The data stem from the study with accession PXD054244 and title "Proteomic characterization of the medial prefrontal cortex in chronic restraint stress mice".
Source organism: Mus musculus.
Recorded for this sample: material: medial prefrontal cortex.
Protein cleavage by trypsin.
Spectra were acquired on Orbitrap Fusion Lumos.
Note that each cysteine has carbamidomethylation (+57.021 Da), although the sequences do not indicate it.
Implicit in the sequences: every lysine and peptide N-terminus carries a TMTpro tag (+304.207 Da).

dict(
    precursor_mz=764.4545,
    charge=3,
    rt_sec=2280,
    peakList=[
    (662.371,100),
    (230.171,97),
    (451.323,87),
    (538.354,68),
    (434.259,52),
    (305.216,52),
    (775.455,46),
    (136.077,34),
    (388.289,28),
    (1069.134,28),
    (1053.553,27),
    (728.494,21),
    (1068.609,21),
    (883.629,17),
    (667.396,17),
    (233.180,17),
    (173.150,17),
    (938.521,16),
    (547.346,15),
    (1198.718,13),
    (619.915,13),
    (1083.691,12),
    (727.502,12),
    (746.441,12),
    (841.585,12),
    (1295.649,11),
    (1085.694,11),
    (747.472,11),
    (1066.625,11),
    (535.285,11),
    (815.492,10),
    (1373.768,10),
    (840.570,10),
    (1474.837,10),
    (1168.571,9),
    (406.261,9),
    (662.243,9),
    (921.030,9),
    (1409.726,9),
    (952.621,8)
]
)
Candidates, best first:
- ELDLYDNQIKK, 0.99
Modified residues: only the fixed ones
Elemental formula: C85[13C]21H174N18[15N]6O30
Mass error: +2.7 ppm
Bond coverage: 9 of 10
Protein match: Protein phosphatase 1 regulatory subunit 7 (Ppp1r7, Q3UM45)
Residues: 125-135
Neutral mass: 2290.342 Da
Order taken from the database: N7-Q8
Annotated peaks:
mz,ion
662.37,b3
451.32,y1
434.26,b1
305.22,tag ion
775.46,b4
136.08,immonium Y
1053.55,b6
883.63,y2
938.52,b5
547.35,b2
619.92,y5++
1295.65,b8
815.49,y8++
406.26,a1
921.03,b10++